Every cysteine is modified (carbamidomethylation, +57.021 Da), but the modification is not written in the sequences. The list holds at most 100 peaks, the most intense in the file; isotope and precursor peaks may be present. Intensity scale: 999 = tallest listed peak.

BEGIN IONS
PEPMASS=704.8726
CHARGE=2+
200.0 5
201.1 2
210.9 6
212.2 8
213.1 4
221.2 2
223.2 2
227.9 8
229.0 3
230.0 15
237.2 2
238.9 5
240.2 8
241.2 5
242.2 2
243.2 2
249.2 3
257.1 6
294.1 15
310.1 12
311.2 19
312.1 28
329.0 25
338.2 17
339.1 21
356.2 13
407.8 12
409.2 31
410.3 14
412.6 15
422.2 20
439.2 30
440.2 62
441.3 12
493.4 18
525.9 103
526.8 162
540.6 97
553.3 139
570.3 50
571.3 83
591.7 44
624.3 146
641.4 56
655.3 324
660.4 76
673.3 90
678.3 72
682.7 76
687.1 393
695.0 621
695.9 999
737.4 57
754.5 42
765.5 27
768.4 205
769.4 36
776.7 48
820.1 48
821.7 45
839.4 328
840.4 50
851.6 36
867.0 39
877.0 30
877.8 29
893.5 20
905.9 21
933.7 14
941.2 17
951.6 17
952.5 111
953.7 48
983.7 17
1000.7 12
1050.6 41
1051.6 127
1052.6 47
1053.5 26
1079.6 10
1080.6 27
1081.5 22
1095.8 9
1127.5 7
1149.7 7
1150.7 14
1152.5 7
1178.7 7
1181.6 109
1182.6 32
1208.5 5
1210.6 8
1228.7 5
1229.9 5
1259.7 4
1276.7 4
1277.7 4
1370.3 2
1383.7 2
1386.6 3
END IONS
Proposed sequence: QVTQLAIDTEER(+6)
Confidence: 0.99
Mods: a heavy SILAC label on R12
Precursor error: +0.4 ppm
Matched intensity: 51%
Protein match: Eukaryotic translation initiation factor 4 gamma 1 (EIF4G1, Q04637)
Residues: 782-793
Observed mass: 1407.731 Da
Residues whose order the peaks leave open: Q1-V2, D8-R12
Ion assignments: 312.1 (b3-17), 440.2 (b4-17), 441.3 (b4-17 iso1), 540.6 (y9^2+), 553.3 (b5-17), 570.3 (b5), 624.3 (b6-17), 641.4 (b6), 655.3 (y5), 695.9 (p-18^2+), 737.4 (b7-17), 754.5 (b7), 768.4 (y6), 769.4 (y6 iso1), 839.4 (y7), 840.4 (y7 iso1), 851.6 (b8-18), 952.5 (y8), 1080.6 (y9), 1181.6 (y10), 1182.6 (y10 iso1)

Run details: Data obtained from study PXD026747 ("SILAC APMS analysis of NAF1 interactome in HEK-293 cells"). This sample is of Homo sapiens origin. SILAC (light/medium/heavy) GFP-Trap IP, SDS-PAGE, ten gel slices, in-gel trypsin digestion, nanoLC on LTQ Orbitrap Elite, CID in ion trap. The sample: strain: Flp-In T-REx 293; material: cells; time: 3 h induction. Cleaved with trypsin. Spectra from LTQ Orbitrap Elite. Fragment masses are of low resolution, good to about 0.5 m/z.